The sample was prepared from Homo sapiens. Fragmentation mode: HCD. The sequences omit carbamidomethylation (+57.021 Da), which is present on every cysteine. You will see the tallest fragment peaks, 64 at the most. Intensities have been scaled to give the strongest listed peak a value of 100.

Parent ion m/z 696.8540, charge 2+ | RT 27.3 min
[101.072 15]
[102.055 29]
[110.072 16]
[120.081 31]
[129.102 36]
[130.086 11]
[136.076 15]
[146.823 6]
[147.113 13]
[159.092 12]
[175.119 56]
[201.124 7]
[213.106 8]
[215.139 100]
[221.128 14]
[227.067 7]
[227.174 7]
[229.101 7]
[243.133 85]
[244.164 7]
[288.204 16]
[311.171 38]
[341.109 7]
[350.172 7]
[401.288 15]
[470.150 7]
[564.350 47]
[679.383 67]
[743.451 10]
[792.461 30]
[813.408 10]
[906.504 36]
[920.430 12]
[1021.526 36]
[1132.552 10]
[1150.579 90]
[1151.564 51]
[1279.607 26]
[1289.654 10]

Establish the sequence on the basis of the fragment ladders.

Given a precursor m/z of 696.8540 and a charge of 2+, the neutral mass equals 1391.693 Da.

y ladder, read from the C-terminal end, beginning with water plus a proton (19.018):
y1 175.119: +156.101 = R
y2 288.204: +113.085 = L/I
y3 401.288: +113.084 = L/I
y4 564.350: +163.062 = Y
y5 679.383: +115.033 = D
y6 792.461: +113.078 = L/I
y7 906.504: +114.043 = N
y8 1021.526: +115.022 = tentatively D
y9 1150.579: +129.053 = E
y10 1279.607: +129.028 = E
From the final y ion to the full peptide (MH+): 113.09 = L/I

These singly charged ions give only part of the sequence: LEE<gap 115.022>NLDYLLR. Read L as L or I.

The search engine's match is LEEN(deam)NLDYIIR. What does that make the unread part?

- N(deam): calculated 115.027, observed 115.022
Total: 1391.693 Da calculated, 1391.693 Da from the precursor.

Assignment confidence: 99%
Fragment matches: 175.119 y1, 288.204 y2, 401.288 y3, 564.350 y4, 679.383 y5, 792.461 y6, 906.504 y7, 1021.526 y8, 1150.579 y9, 1279.607 y10, 243.133 b2, 1132.552 y9-H2O, 215.139 a2, 227.174 int(II), 102.055 imm E, 136.076 imm Y